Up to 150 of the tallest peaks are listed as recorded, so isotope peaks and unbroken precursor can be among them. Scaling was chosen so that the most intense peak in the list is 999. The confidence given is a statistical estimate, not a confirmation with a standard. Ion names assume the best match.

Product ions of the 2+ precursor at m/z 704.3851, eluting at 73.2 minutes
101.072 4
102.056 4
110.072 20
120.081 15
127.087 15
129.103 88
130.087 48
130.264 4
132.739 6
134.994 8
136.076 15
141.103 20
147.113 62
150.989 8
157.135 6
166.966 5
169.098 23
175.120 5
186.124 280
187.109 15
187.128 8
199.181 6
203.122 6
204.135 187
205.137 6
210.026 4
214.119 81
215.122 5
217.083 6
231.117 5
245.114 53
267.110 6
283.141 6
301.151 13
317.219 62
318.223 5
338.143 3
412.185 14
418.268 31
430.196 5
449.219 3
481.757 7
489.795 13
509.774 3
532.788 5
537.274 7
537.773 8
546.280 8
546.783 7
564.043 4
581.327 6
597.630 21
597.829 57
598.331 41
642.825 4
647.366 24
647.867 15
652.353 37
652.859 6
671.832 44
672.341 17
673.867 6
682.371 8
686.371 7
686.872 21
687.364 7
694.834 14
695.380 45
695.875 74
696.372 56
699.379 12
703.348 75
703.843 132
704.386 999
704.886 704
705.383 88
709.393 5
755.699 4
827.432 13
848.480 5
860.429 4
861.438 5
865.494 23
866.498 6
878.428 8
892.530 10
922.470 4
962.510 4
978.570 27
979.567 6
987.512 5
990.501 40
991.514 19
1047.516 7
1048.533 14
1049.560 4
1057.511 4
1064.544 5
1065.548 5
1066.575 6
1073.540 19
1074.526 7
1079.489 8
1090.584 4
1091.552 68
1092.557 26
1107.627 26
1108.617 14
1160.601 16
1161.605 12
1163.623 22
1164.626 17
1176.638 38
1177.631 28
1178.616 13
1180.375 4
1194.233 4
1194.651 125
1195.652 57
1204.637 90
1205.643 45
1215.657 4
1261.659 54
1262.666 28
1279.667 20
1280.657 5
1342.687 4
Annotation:
- 147.113: y1 +K
- 204.135: y2 +G
- 317.219: y3 +L
- 418.268: y4 +T
- 581.327: y5 +Y
- 709.393: y6 +Q
- 865.494: y7 +R
- 978.570: y8 +I
- 489.795: y8^2
- 1107.627: y9 +E
- 1194.651: y10 +S
- 597.829: y10^2
- 647.366: y11^2 +V
- 214.119: b2 +NV
- 301.151: b3 +S
- 430.196: b4 +E
- 699.379: b6 +IR
- 827.432: b7 +Q
- 990.501: b8 +Y
- 1091.552: b9 +T
- 546.280: b9^2
- 1204.637: b10 +L
- 1261.659: b11 +G
- 129.103: y1-H2O
- 130.087: y1-NH3
- 187.109: y2-NH3
- 1090.584: y9-NH3
- 1176.638: y10-H2O
- 283.141: b3-H2O
- 412.185: b4-H2O
- 1073.540: b9-H2O
- 1074.526: b9-NH3
- 537.274: b9-H2O^2
- 537.773: b9-NH3^2
- 186.124: a2
- 962.510: a8
- 695.380: precursor-H2O^2
- 695.875: precursor-NH3^2
- 704.386: precursor^2
- 217.083: int. SE
- 101.072: imm(Q)
- 102.056: imm(E)
- 136.076: imm(Y)
- 187.128: a2 M+1
- 205.137: y2 M+1
- 215.122: b2 M+1
- 318.223: y3 M+1
- 546.783: b9^2 M+1
- 598.331: y10^2 M+1
- 647.867: y11^2 M+1
- 696.372: precursor-NH3^2 M+1
- 704.886: precursor^2 M+1
- 705.383: precursor^2 M+2
- 866.498: y7 M+1
- 979.567: y8 M+1
- 1092.557: b9 M+1
- 1177.631: y10-H2O M+1
- 1195.652: y10 M+1
- 1205.643: b10 M+1
- 1262.666: b11 M+1
Candidate peptides:
1) NVSEIRQYTLGK [0.99]
Modified residues: none
Chemical formula: C61H102N18O20
Organism: Mus musculus
Residues the ladder does not order: none

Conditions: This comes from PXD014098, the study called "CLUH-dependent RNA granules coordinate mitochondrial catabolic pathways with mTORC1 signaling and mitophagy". Source organism: Mus musculus. Sample details: material: primary hepatocytes; genotype: liver-specific Cluh knockout. Cleaved with trypsin. Instrument: Q Exactive, HCD.